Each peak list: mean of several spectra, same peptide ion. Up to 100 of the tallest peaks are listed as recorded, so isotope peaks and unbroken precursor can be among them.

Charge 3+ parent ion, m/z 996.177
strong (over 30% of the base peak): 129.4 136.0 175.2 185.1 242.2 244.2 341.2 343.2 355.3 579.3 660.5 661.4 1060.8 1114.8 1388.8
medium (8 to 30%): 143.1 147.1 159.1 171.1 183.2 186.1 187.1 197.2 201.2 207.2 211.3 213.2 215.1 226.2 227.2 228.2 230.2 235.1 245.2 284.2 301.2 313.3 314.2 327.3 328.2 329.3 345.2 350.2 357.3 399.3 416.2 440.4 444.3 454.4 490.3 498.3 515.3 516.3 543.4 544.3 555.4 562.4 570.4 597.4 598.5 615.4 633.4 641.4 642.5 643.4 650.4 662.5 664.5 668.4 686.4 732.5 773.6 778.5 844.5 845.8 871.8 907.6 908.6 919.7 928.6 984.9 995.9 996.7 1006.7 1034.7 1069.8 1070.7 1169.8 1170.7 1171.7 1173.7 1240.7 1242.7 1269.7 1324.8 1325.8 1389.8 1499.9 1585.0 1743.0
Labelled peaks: 147.1 y1, 244.2 y2, 357.3 y3, 570.4 y5, 641.4 y6, 778.5 y7, 907.6 y8, 454.4 y8 2+, 1006.7 y9, 1169.8 y10, 1240.7 y11, 1585.0 y15, 1743.0 y17, 928.6 y18 2+, 1034.7 y20 2+, 235.1 b2, 350.2 b3, 579.3 b5, 1173.7 b23 2+, 226.2 y2-H2O, 660.5 b6-H2O, 207.2 a2, 919.7 b9 or y18-H2O 2+, 136.0 imm. Y
Peptide call: YADNDVVAAVILGTGTN[Deamidated]AAYVEHANVIPK
Posterior probability: 99%
Competing matches: -
Modified residues: deamidation on N17 | Chemical formula: C133H208N34O44 | Calculated monoisotopic mass: 2985.5084 Da | Explained intensity: 29% | Bond coverage: 17 of 28

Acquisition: Species: Zea mays. Precursors were fragmented using HCD. Fragment tolerance: 0.5 m/z.